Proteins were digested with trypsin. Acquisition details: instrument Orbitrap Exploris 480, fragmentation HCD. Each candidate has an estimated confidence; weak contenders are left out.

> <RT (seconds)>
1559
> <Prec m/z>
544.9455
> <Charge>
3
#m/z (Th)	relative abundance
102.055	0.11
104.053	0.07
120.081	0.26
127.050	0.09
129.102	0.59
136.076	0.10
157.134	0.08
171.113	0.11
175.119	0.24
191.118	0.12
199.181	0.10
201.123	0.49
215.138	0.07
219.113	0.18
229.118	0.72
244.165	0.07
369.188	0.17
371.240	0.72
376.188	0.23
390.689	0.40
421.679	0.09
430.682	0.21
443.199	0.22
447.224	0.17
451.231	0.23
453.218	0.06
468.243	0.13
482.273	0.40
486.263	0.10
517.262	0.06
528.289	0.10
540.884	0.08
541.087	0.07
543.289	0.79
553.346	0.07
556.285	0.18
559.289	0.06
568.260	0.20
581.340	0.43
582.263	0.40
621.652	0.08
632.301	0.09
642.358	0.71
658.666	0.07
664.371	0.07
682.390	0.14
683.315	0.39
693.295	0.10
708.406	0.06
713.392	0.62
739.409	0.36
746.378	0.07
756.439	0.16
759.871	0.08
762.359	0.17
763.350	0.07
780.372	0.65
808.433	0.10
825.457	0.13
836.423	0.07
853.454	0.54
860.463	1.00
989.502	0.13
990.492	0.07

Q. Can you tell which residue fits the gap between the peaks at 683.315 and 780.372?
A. The two peaks differ by 97.057; this matches proline (P), residue mass 97.053.

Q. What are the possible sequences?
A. RPDLVTGNPTMFER
Reliability: confident

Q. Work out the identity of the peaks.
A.
ion	m/z
y1	175.119
y3	451.231
y5	683.315
y6	780.372
y6++	390.689
b3	369.188
b4	482.273
b5	581.340
b6	682.390
b7	739.409
b8	853.454
y6-H2O	762.359
y6-NH3	763.350
b8-NH3	836.423
a5	553.346
a8	825.457
imm. E	102.055
imm. M	104.053
imm. F	120.081
Further peaks fit a co-eluting peptide: VEFAVGDPVR (2+), giving b2 229.118, y3 371.240, b3 376.188, b4 447.224, y5 543.289, y6 642.358, y7 713.392, y8 860.463, y9 989.502